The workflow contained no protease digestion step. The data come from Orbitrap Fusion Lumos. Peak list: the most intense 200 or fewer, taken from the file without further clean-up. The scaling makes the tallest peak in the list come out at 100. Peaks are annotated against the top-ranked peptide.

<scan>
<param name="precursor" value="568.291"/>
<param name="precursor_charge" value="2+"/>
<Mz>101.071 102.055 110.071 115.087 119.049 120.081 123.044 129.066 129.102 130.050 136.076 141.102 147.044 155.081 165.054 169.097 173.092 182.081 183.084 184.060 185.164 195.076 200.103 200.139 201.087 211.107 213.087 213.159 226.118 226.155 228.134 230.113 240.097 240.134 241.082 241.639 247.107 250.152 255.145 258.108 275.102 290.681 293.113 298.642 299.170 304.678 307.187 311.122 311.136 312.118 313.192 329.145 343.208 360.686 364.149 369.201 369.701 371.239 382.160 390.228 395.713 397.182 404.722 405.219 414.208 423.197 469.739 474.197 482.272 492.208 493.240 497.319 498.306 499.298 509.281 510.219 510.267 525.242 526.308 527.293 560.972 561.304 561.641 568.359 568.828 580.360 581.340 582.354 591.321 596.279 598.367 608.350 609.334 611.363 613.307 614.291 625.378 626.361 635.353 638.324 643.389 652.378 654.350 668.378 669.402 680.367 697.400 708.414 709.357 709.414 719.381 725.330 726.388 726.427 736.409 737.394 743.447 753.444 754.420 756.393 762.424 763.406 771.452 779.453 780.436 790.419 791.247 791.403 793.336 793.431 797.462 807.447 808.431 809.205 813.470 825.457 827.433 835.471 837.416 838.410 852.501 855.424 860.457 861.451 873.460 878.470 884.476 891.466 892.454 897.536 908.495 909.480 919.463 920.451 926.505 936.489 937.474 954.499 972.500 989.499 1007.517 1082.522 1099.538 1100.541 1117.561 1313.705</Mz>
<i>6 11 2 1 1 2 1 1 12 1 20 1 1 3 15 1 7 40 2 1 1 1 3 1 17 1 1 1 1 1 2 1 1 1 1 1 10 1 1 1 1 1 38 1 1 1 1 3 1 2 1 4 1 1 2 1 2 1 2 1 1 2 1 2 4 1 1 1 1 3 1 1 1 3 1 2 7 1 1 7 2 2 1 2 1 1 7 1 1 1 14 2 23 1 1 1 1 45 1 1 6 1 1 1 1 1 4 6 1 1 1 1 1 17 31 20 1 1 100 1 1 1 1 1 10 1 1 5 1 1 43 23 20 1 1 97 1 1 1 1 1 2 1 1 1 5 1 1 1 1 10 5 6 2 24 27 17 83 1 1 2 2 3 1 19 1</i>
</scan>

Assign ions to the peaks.
y1+ at 182.081, y2+ at 311.122, y3+ at 382.160, y4+ at 510.219, y7+ at 878.470, y8+ at 1007.517, b2+ at 258.108, b3+ at 414.208, b4+ at 527.293, b5+ at 626.361, b6+ at 754.420, b7+ at 825.457, b8+ at 954.499, y2-H2O+ at 293.113, y3-H2O+ at 364.149, y4-H2O+ at 492.208, y7-H2O+ at 860.457, y7-NH3+ at 861.451, y8-H2O+ at 989.499, b2-H2O+ at 240.097, b2-NH3+ at 241.082, b3-NH3+ at 397.182, b4-H2O+ at 509.281, b4-NH3+ at 510.267, b4-H2O++ at 255.145, b5-H2O+ at 608.350, b5-NH3+ at 609.334, b5-H2O++ at 304.678, b6-H2O+ at 736.409, b6-NH3+ at 737.394, b6-NH3++ at 369.201, b7-H2O+ at 807.447, b7-NH3+ at 808.431, b7-NH3++ at 404.722, b8-H2O+ at 936.489, b8-NH3+ at 937.474, a1+ at 101.071, a2+ at 230.113, a4+ at 499.298, a5+ at 598.367, a6+ at 726.427, a7+ at 797.462, a8+ at 926.505, internal AE-CO at 173.092, internal LV-CO at 185.164, internal QA at 200.103, internal VQ-CO at 200.139, internal AE at 201.087, internal LV at 213.159, internal VQ at 228.134, internal VQA at 299.170, internal QAE-H2O at 311.136, internal QAE at 329.145, internal RLVQ at 497.319, internal ERLV at 498.306, immonium E at 102.055, immonium Y at 136.076, y1+ 13C at 183.084

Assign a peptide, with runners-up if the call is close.
QERLVQAEY
Confidence in the match: almost certain, 99%

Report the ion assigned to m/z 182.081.
m/z 182.081, ion y1+, the last residue (Y), charge 1+.